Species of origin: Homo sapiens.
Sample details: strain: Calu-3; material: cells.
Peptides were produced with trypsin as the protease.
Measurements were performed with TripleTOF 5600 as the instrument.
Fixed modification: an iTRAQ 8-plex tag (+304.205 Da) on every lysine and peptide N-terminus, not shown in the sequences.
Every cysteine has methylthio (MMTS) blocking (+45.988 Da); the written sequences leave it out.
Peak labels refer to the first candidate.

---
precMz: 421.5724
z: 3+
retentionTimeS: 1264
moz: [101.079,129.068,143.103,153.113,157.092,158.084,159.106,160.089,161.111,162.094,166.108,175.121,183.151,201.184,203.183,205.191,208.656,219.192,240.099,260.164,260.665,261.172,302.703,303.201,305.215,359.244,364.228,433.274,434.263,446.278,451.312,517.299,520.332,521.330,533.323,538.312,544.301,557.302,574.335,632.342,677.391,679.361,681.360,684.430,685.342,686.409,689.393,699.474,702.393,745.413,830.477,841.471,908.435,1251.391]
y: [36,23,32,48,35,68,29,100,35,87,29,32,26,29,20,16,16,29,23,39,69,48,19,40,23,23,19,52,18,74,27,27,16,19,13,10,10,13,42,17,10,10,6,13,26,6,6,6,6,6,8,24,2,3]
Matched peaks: y1 at 175.121 | cleaved tag at 305.215 | y3 at 359.244 | b1 at 433.274 | y4 at 446.278 | b2-NH3 at 544.301 | y5-NH3 at 557.302 | y5 at 574.335 | b3 at 689.393 | y6 at 702.393
Candidate sequences:
* QQQQSALR, probability 0.90
Theoretical neutral mass: 1261.7046 Da
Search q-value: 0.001
Precursor neutral mass: 1261.695 Da
Order taken from the database: A6-L7